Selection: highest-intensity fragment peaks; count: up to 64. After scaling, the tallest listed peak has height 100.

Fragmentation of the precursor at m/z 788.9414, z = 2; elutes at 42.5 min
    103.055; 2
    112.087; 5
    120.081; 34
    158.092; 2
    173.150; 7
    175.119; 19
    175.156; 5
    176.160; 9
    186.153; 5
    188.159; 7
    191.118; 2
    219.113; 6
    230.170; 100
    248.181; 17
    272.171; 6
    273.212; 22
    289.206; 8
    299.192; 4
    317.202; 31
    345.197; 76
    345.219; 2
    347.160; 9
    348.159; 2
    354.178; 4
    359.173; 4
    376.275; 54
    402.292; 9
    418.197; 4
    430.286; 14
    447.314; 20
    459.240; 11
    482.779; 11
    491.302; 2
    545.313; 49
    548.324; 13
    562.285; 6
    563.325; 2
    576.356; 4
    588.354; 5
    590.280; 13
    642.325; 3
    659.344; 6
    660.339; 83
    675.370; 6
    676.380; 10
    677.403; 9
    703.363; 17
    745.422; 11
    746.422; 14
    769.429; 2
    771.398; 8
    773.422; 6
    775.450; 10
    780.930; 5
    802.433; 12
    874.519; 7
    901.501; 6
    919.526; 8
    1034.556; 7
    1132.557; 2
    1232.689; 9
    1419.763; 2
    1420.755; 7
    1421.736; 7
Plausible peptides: {"[+229.1629]-N[+0.9840]NMIVVQGDK[+229.1629]": "confident, 99%"}
Chemical formula: C62[13C]8H119N15[15N]2O21S | Matched intensity: 45% | Backbone bonds with an ion: 9 of 9 | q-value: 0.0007 | Organism: Mus musculus | Measured neutral mass: 1575.868 Da
Fragment matches: y(1) (376.275); y(2) (491.302); y(3) (548.324); y(4) (676.380); y(5) (775.450); y(6) (874.519); y(9) (1232.689); b(1) (345.197); b(2) (459.240); b(3) (590.280); b(4) (703.363); b(5) (802.433); b(6) (901.501); a(1) (317.202); a(3) (562.285); a(4) (675.370); internal NMI (359.173); tag ion (230.170)

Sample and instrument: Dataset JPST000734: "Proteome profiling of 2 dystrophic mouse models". Sample organism: Mus musculus. Digestion was done with trypsin. For these measurements the instrument was Q Exactive and fragmentation was done by HCD.